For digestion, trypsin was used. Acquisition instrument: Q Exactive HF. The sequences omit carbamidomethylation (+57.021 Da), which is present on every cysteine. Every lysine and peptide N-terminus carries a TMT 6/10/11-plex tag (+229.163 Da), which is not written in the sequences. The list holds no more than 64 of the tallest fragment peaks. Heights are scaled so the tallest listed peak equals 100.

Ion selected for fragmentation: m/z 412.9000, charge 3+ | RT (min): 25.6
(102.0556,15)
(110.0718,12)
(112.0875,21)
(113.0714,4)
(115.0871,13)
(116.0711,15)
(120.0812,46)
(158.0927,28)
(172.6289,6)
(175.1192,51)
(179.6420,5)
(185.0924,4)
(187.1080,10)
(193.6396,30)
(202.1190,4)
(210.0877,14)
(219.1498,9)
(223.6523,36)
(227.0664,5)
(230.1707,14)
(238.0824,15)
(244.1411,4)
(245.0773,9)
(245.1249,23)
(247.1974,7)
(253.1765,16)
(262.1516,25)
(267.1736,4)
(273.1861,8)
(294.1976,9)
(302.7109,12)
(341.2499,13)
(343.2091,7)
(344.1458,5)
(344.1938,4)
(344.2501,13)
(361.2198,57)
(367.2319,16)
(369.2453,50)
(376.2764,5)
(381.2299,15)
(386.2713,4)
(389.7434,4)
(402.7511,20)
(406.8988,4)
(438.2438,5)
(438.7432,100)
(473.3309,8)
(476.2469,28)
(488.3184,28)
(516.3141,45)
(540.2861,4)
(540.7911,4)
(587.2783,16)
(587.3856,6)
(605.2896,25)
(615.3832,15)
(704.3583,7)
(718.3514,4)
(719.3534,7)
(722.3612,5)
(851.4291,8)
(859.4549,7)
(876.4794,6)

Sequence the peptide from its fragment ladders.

At charge 3+, a precursor m/z of 412.9000 gives a neutral mass of 1235.678 Da.

y ions in order from the C-terminus, measured from water plus a proton (19.018):
y1 175.1192: +156.1014 = R
y2 262.1516: +87.0324 = S
y3 361.2198: +99.0682 = V
y4 476.2469: +115.0271 = D
y5 605.2896: +129.0427 = E
y6 704.3583: +99.0687 = V
y7 851.4291: +147.0708 = F
Gap between the last y ion and the whole peptide (MH+): 385.26 = R with the terminal +229.16

b ladder as read from the N-terminus, with a proton (1.007) as the base:
b1 386.2713: +385.2640 = R with the terminal +229.16
b? 876.4794: +490.2081 = an unresolved gap
Beyond the last b ion, up to the whole peptide (MH+, less water): 342.20 = a gap that may be R + W (this step gives no order)

Matched peptide: RFVEDVSR. Calculated mass: 1235.683 Da.

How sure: 90%
Assigned peaks: 102.06 [immonium E], 112.09 [immonium R-NH3], 120.08 [immonium F], 158.09 [y1-NH3], 175.12 [y1], 187.11 [int. VS], 193.64 [b1(2+)], 227.07 [int. ED-H2O], 230.17 [tag ion], 244.14 [y2-H2O], 245.08 [int. ED], 245.12 [y2-NH3], 262.15 [y2], 267.17 [b2(2+)], 343.21 [y3-H2O], 344.15 [int. VED], 344.19 [y3-NH3], 361.22 [y3], 381.23 [b4(2+)], 386.27 [b1], 406.90 [p-H2O(3+)], 438.74 [b5(2+)], 476.25 [y4], 516.31 [b2-NH3], 587.28 [y5-H2O], 605.29 [y5], 615.38 [b3-NH3], 704.36 [y6], 851.43 [y7], 859.45 [b5-NH3], 876.48 [b5]